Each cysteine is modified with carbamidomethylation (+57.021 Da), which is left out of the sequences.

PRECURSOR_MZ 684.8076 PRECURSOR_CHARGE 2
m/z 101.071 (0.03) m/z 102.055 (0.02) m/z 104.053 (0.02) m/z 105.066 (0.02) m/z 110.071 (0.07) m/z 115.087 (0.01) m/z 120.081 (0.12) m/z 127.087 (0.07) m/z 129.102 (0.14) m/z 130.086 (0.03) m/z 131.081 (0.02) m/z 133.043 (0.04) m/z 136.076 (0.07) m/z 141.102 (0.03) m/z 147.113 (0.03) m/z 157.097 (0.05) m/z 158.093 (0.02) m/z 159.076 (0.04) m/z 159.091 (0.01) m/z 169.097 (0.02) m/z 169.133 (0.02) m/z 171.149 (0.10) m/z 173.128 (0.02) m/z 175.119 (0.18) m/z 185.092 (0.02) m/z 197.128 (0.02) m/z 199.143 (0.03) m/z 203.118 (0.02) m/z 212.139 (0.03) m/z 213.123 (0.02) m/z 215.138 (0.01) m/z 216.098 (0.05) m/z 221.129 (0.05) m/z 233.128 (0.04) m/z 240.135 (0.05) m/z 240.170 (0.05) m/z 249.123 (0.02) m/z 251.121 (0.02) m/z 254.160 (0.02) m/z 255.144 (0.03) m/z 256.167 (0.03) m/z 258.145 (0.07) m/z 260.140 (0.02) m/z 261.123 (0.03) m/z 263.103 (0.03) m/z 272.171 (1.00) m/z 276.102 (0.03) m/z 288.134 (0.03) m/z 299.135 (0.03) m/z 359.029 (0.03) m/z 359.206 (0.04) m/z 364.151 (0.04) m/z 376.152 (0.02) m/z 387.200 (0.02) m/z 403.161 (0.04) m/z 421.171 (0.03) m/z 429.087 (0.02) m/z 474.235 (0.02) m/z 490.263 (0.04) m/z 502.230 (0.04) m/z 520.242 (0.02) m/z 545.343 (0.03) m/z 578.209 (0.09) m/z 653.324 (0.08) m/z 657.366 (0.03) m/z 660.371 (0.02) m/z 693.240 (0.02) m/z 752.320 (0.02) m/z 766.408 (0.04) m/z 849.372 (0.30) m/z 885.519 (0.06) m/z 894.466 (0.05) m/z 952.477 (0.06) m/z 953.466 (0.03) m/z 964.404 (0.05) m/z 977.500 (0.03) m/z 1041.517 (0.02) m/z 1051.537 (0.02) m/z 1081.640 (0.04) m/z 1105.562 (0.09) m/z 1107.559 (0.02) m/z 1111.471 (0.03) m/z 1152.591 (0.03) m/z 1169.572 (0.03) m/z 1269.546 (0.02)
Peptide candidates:
1. VGTFDPYSDDPR, 99%
Modifications: none
Monoisotopic mass: 1367.5994 Da
Error: +0.9 ppm
Bonds covered: 10 of 11
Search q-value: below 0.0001
Neutral mass: 1367.601 Da
Order not fixed by the main ion series: Y7-S8
Fragment annotation: 175.119 y1; 272.171 y2; 387.200 y3; 502.230 y4; 752.320 y6; 849.372 y7; 964.404 y8; 1111.471 y9; 1269.546 y11; 157.097 b2; 258.145 b3; 520.242 b5; 158.093 y1-17; 254.160 y2-18; 255.144 y2-17; 240.135 b3-18; 129.102 a2; 131.081 internal GT-28; 159.076 internal GT; 221.129 internal TF-28; 233.128 internal PY-28; 249.123 internal TF; 261.123 internal PY; 263.103 internal FD; 364.151 internal TFD; 376.152 internal DPY; 421.171 internal GTFD; 578.209 internal PYSDD; 120.081 immonium F; 136.076 immonium Y

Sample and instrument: Sample source (organism): Dreissena polymorpha. The digest was prepared with trypsin. For these measurements the instrument was Q Exactive.